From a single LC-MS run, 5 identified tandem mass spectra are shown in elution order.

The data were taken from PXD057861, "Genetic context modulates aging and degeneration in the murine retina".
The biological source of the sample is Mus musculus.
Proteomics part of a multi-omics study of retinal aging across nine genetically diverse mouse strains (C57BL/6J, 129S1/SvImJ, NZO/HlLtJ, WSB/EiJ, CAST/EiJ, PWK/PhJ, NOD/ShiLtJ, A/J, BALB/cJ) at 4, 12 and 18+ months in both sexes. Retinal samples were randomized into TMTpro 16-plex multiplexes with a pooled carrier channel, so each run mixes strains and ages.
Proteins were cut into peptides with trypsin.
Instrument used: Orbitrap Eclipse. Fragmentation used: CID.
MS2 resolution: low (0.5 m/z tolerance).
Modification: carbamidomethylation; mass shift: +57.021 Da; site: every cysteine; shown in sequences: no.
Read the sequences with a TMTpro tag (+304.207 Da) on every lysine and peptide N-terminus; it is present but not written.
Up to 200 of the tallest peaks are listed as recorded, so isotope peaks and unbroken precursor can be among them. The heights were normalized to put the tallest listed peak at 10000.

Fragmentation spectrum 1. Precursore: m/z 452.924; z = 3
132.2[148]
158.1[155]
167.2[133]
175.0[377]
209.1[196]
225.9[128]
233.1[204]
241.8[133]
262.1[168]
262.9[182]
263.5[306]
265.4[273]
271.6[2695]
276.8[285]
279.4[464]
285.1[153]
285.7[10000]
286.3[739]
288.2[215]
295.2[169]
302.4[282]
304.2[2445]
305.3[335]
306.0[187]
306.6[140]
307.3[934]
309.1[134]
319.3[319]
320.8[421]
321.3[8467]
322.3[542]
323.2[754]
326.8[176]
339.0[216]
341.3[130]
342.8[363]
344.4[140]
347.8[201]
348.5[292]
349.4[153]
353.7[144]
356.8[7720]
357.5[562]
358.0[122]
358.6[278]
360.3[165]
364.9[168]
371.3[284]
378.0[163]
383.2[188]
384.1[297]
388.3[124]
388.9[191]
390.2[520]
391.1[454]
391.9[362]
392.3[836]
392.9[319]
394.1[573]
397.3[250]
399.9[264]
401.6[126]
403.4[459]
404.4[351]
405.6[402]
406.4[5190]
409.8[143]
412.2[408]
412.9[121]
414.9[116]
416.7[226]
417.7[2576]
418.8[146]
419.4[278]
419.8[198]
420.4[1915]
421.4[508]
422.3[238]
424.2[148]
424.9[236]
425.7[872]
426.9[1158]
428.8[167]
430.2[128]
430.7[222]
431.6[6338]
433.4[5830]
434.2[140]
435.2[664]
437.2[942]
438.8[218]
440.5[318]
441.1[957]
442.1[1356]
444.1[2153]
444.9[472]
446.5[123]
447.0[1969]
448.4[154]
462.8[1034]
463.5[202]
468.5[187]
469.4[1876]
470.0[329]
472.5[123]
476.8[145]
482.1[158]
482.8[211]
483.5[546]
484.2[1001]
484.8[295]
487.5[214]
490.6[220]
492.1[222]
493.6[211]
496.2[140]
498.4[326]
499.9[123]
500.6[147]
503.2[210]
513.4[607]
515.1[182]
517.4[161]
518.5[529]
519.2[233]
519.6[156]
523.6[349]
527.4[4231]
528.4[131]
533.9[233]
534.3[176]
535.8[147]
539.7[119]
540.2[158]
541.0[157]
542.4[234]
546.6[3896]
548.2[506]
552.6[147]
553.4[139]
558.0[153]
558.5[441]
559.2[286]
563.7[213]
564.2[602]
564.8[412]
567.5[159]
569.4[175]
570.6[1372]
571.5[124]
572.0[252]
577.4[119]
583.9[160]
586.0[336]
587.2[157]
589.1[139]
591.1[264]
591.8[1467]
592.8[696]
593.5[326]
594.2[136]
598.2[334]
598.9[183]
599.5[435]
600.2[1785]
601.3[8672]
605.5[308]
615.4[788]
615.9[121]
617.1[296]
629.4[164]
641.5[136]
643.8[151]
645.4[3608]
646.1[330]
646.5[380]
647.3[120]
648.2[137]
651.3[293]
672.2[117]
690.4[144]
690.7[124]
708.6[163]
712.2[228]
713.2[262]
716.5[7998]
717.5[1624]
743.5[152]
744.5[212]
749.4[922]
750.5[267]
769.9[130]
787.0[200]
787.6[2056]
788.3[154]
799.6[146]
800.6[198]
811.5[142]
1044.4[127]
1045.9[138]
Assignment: QHAAVLEER (confidence 99%)
Protein's organism: Mus musculus
Measured neutral mass: 1355.750 Da
Identified fragments: 304.2 y2, 546.6 y4, 645.4 y5, 716.5 y6, 787.6 y7, 570.6 b2, 285.7 b2^2, 321.3 b3^2, 356.8 b4^2, 406.4 b5^2, 527.4 b7^2, 591.8 b8^2, 433.4 y3 or b1, 462.8 y8^2 or b6^2, 447.0 prec-18^3, 571.5 b2 iso1, 717.5 y6 iso1

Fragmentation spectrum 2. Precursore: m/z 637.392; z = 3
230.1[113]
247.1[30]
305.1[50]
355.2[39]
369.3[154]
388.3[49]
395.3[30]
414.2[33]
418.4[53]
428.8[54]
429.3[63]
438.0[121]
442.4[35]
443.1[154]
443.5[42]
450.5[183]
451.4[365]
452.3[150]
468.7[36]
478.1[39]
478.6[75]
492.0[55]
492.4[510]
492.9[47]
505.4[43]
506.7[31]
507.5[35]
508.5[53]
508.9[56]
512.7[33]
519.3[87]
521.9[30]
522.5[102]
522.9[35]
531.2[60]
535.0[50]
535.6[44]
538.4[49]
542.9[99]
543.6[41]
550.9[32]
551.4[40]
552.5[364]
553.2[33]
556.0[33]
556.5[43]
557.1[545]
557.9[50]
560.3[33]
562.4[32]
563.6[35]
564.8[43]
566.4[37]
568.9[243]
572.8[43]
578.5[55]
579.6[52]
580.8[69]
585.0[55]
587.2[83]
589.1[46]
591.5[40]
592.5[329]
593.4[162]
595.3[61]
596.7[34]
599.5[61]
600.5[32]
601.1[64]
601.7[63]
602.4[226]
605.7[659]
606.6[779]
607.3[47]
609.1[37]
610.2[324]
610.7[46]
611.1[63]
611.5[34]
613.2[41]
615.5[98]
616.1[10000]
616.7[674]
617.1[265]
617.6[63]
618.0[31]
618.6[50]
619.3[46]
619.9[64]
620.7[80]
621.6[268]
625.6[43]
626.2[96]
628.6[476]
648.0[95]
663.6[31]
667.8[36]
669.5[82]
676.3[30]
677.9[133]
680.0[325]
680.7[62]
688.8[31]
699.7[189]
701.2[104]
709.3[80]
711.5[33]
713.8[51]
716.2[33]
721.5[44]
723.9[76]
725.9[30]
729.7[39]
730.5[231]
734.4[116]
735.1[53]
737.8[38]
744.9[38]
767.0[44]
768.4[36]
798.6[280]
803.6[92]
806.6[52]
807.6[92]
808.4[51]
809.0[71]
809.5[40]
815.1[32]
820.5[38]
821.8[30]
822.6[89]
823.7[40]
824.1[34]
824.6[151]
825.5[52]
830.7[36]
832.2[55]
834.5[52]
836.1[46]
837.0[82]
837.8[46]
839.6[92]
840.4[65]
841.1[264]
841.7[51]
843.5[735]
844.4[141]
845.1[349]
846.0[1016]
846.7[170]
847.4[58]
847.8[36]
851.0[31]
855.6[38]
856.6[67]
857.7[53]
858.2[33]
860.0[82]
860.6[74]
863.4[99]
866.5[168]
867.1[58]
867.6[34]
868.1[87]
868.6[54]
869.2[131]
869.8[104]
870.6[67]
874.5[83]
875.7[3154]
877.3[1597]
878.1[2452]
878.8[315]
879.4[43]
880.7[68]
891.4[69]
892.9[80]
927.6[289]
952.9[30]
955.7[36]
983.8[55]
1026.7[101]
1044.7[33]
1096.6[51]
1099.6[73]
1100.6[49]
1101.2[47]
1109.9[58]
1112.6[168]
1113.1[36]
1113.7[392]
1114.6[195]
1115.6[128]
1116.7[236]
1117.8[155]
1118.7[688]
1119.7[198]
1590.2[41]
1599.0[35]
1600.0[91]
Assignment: KFVEVM(+15.99)TK (confidence 90%)
Protein's organism: Mus musculus
Measured neutral mass: 1909.154 Da
Identified fragments: 451.4 y1, 552.5 y2, 798.6 y4, 927.6 y5, 492.4 b3^2, 557.1 b4^2, 606.6 b5^2, 680.0 b6^2, 730.5 b7^2, 452.3 y1 iso1

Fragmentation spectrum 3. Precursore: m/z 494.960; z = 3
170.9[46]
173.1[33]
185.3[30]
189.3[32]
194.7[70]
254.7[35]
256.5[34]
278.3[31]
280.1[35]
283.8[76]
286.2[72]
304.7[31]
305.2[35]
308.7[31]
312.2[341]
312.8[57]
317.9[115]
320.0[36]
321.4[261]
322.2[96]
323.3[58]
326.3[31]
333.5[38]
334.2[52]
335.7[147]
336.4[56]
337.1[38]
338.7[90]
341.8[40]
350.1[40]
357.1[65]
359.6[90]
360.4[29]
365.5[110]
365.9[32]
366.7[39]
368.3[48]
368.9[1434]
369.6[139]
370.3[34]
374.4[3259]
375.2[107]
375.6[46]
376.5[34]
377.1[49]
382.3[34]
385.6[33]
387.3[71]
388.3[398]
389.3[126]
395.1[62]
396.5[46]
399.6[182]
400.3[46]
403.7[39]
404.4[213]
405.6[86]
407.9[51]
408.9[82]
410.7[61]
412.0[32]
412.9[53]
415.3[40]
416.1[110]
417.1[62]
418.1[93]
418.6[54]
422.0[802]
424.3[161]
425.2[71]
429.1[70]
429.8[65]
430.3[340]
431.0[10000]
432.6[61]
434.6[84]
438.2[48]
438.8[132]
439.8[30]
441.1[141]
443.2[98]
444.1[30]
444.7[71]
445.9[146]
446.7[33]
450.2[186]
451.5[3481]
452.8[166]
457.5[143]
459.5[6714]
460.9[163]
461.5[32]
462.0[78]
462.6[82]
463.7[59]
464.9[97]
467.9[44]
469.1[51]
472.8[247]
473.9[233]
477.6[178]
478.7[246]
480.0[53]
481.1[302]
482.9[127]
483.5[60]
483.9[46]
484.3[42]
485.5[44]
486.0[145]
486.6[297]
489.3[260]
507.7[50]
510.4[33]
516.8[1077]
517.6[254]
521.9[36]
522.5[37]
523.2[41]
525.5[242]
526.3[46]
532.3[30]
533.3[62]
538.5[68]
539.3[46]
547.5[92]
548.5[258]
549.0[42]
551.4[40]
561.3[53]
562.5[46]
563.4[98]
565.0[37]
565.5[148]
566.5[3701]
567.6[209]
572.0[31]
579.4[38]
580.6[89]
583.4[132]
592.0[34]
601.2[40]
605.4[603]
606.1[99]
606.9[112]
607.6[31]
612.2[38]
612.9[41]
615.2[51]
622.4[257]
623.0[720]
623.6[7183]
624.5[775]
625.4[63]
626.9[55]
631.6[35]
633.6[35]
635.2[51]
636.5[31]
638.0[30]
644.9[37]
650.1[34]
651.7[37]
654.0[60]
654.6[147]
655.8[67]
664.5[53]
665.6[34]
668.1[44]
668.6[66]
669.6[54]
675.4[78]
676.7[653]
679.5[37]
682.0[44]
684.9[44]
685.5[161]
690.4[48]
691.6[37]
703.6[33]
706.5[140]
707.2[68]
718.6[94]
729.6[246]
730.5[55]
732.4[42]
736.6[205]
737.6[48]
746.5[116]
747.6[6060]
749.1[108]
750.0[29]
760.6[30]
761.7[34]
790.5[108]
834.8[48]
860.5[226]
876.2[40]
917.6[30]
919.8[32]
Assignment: IEEALGDK (confidence 99%)
Protein's organism: Mus musculus
Measured neutral mass: 1481.858 Da
Identified fragments: 451.5 y1, 566.5 y2, 623.6 y3, 736.6 y4, 368.9 y4^2, 404.4 y5^2, 676.7 b3, 747.6 b4, 374.4 b4^2, 860.5 b5, 431.0 b5^2, 459.5 b6^2, 516.8 b7^2, 548.5 y2-18, 605.4 y3-18, 729.6 b4-18, 422.0 b5-18^2, 567.6 y2 iso1, 624.5 y3 iso1, 730.5 b4-18 iso1, 737.6 y4 iso1

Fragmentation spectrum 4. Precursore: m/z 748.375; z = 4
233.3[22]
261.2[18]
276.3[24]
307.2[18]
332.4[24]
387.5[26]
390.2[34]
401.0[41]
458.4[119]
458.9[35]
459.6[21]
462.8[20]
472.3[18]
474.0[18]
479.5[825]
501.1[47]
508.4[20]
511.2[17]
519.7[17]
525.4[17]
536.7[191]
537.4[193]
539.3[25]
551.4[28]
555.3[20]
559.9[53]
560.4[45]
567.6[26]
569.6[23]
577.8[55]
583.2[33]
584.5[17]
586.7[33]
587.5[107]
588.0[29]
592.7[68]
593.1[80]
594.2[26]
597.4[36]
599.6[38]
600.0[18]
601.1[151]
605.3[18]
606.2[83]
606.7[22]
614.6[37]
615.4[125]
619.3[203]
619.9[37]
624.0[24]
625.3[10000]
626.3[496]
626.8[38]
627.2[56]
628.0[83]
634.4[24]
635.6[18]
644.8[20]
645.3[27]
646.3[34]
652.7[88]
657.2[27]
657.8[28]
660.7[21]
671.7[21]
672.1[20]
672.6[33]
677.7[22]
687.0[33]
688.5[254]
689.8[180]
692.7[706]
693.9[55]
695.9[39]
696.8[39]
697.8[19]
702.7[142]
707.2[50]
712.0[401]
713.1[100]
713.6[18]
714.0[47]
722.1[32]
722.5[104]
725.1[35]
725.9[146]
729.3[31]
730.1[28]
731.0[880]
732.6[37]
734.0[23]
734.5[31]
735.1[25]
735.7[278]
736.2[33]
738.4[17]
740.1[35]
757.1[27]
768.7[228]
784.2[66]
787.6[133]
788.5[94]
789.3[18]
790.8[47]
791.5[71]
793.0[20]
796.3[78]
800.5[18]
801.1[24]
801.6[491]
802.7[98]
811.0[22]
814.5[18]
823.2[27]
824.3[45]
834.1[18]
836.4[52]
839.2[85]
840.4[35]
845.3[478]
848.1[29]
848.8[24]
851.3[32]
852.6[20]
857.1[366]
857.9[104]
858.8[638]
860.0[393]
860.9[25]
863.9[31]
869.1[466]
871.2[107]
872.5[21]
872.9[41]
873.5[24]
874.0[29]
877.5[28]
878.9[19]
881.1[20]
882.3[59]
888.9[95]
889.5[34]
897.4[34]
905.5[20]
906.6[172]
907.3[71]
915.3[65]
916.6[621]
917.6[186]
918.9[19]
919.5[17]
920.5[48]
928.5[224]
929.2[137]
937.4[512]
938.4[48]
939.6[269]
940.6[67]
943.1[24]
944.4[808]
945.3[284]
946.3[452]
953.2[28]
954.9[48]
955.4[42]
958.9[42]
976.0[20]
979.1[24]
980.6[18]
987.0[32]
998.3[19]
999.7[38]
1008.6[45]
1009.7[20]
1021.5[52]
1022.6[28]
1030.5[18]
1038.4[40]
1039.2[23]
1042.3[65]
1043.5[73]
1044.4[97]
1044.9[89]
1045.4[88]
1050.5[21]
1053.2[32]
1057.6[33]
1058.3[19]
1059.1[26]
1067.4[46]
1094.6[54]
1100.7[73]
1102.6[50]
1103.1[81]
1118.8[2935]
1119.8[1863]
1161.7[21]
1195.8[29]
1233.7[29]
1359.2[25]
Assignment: GYFEDRRPSANCDPYAVTEAIVR (confidence 99%)
Measured neutral mass: 2989.471 Da
Identified fragments: 858.8 y8, 1118.8 y10, 692.7 y18^3, 731.0 y19^3, 801.6 b4, 916.6 b5, 937.4 b13^2, 625.3 b13^3, 712.0 b15^3, 735.7 b16^3, 768.7 b17^3, 845.3 b19^3, 869.1 b20^3, 802.7 b4 iso1, 860.0 y8 iso1, 917.6 b5 iso1, 1119.8 y10 iso1

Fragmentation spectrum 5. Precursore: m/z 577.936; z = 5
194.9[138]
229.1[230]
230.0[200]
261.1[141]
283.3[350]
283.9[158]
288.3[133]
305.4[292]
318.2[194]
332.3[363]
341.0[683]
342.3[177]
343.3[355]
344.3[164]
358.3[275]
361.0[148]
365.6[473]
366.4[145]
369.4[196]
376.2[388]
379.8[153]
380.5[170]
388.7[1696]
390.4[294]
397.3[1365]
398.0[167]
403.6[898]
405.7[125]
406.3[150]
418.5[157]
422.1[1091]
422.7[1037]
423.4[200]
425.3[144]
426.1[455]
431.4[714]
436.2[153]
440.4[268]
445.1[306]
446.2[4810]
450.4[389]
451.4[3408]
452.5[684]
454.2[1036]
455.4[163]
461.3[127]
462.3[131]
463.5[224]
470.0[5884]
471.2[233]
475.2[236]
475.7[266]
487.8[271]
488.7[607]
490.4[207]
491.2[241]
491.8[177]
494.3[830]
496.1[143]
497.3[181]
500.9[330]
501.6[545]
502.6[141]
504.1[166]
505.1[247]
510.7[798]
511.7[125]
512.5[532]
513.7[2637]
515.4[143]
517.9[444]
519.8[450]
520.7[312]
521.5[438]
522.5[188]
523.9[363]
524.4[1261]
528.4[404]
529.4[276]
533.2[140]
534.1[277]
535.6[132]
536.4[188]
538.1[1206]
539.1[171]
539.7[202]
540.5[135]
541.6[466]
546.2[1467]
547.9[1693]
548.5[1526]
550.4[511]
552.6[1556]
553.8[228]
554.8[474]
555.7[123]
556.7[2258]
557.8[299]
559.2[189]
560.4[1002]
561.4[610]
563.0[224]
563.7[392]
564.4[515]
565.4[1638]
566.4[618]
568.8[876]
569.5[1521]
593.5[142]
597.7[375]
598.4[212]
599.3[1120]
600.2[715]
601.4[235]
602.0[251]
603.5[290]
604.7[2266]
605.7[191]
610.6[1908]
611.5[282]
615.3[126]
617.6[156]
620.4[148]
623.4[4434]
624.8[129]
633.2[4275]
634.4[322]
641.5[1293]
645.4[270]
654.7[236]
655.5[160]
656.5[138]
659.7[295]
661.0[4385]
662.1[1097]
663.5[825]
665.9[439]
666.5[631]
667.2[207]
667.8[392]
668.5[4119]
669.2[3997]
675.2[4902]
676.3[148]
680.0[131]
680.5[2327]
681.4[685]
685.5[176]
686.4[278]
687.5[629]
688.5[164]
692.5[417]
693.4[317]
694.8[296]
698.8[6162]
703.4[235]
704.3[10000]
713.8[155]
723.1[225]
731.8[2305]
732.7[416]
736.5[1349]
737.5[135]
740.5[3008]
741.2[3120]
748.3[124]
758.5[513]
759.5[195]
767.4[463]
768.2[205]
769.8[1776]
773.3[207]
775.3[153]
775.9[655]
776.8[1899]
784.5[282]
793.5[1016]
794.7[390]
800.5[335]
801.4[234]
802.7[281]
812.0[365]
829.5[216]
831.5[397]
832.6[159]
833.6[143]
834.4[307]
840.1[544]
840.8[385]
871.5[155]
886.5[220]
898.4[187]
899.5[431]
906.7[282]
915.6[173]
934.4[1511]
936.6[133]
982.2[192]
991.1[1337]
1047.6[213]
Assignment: KIEDLGAAMEEALILDNK (confidence 99%)
Protein's organism: Mus musculus
Measured neutral mass: 2884.644 Da
Identified fragments: 451.4 y1, 565.4 y2, 680.5 y3, 793.5 y4, 397.3 y4^2, 610.6 y8^2, 675.2 y9^2, 740.5 y10^2, 547.9 b4^2, 604.7 b5^2, 633.2 b6^2, 668.5 b7^2, 704.3 b8^2, 769.8 b9^2, 934.4 b12^2, 663.5 y3-17, 452.5 y1 iso1, 566.4 y2 iso1, 681.4 y3 iso1, 794.7 y4 iso1